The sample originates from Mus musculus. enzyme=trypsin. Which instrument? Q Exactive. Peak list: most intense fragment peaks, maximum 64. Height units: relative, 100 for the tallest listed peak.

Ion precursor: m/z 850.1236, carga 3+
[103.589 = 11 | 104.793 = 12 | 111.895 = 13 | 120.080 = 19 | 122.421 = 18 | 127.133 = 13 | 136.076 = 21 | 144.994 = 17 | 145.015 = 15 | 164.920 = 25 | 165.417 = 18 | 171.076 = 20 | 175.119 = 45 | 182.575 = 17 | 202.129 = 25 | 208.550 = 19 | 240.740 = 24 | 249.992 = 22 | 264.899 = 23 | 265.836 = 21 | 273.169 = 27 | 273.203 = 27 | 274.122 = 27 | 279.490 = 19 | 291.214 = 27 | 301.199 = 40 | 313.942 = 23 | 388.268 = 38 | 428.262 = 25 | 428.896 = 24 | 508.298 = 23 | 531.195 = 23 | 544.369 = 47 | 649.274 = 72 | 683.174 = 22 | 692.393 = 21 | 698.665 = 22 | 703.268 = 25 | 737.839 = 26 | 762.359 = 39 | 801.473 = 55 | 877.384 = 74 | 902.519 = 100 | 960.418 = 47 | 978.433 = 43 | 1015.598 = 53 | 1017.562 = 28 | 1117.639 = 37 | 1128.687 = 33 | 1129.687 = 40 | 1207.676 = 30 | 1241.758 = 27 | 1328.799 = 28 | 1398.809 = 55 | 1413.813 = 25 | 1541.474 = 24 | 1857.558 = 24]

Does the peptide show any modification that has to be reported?
Reportable modification: yes; an iTRAQ 4-plex tag on the N-terminus, carbamidomethylation on C3 and an iTRAQ 4-plex tag on K20.

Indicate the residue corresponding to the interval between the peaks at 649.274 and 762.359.
The observed gap, 113.085, agrees with the residue mass of leucine or isoleucine (L/I), 113.084.

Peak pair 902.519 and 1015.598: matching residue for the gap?
The interval measures 113.079 and matches leucine or isoleucine (L/I), residue mass 113.084.

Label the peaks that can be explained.
291.214 -> y1 +K(itraq4), 388.268 -> y2 +P, 544.369 -> y3 +R, 801.473 -> y6 +AAD, 902.519 -> y7 +T, 1015.598 -> y8 +L, 1128.687 -> y9 +L, 1328.799 -> y11 +SL, 273.169 -> b1 +(itraq4)-Q, 649.274 -> b4 +TC(cam)D, 762.359 -> b5 +L, 877.384 -> b6 +D, 978.433 -> b7 +T, 273.203 -> y1-H2O, 960.418 -> b7-H2O, 1129.687 -> y9 iso1

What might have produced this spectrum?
{"(itraq4)-QTC(cam)DLDTLESLLLTAADRPK(itraq4)": 0.99}